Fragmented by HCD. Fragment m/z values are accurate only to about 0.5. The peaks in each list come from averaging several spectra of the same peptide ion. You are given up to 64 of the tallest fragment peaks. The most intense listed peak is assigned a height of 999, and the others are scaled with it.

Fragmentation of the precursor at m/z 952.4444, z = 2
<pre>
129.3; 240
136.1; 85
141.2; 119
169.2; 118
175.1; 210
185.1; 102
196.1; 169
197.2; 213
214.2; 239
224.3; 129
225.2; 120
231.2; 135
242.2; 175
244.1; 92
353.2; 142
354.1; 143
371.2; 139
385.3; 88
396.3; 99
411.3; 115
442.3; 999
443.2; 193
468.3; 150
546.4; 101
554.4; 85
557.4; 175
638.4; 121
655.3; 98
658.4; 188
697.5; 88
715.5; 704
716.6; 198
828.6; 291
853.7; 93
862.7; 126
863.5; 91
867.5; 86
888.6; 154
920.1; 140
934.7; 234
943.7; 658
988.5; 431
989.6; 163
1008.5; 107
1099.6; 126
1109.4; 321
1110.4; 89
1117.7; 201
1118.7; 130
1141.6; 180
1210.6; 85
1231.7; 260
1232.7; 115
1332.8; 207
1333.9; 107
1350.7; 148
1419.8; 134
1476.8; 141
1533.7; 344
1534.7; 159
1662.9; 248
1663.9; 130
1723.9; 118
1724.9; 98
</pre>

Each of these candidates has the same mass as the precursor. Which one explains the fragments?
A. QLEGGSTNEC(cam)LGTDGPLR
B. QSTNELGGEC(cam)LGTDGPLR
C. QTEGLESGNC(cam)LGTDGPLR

A, sequence QLEGGSTNEC(cam)LGTDGPLR. Totals of matched b and y ions: 18 for A, 11 for B and 9 for C.

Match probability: 99%
Identified fragments: 175.1 -> y1 | 385.3 -> y3 | 442.3 -> y4 | 557.4 -> y5 | 658.4 -> y6 | 715.5 -> y7 | 828.6 -> y8 | 988.5 -> y9 | 1117.7 -> y10 | 1231.7 -> y11 | 1332.8 -> y12 | 1419.8 -> y13 | 1476.8 -> y14 | 1533.7 -> y15 | 1662.9 -> y16 | 888.6 -> y17^2 | 242.2 -> b2 | 371.2 -> b3 | 697.5 -> y7-H2O | 1099.6 -> y10-H2O | 224.3 -> b2-H2O | 353.2 -> b3-H2O | 354.1 -> b3-NH3 | 411.3 -> b4-NH3 | 468.3 -> b5-NH3 | 554.4 -> b6-H2O | 655.3 -> b7-H2O | 214.2 -> a2 | 943.7 -> prec-H2O^2 | 443.2 -> y4+i | 716.6 -> y7+i | 989.6 -> y9+i | 1118.7 -> y10+i | 1232.7 -> y11+i | 1333.9 -> y12+i | 1534.7 -> y15+i | 1663.9 -> y16+i